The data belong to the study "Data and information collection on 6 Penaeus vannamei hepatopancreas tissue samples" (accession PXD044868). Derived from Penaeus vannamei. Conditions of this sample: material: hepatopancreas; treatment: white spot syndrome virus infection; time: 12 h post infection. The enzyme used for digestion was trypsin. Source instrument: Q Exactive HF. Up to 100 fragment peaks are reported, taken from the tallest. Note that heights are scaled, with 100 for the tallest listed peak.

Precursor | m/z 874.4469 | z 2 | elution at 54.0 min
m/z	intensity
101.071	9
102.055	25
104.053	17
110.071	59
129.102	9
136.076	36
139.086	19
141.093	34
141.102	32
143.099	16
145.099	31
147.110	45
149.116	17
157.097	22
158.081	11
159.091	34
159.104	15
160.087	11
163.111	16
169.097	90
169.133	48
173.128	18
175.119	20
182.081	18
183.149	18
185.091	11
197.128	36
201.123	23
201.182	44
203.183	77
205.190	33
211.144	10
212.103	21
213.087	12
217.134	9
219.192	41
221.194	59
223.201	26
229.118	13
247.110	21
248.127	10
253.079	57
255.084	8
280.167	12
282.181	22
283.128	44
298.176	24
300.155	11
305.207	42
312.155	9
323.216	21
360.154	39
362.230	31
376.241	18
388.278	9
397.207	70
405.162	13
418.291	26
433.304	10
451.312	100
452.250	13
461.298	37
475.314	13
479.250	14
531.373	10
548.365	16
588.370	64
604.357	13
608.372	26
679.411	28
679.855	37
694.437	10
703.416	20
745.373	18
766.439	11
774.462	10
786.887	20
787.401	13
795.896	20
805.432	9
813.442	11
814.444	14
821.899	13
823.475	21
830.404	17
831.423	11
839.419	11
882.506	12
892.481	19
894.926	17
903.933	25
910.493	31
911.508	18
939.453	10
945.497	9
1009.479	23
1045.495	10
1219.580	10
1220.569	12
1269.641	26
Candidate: [iTRAQ8plex]-GVFASGSPFDPVTY
Certainty: strong
Modifications: an iTRAQ 8-plex tag on the N-terminus
Monoisotopic mass: 1746.8772 Da
Precursor mass error: +1.2 ppm
Matched intensity: 14%
Bonds covered: 9 of 13
Protein: Malic enzyme (C7M84_009761, A0A423T5V2)
Residues: 485-498
Species: Penaeus vannamei
Measured neutral mass: 1746.879 Da
Order not shown by the fragments: G6-S7, P8-D10, P11-V12
Ion assignments:
- y2, 283.128
- b2, 461.298
- Y immonium, 136.076
- b7, 910.493
- b1, 362.230
- b4, 679.411
- b10, 1269.641
- b3, 608.372
- b7-H2O, 892.481
- y1, 182.081
- y4, 479.250
- b5, 766.439
- a2, 433.304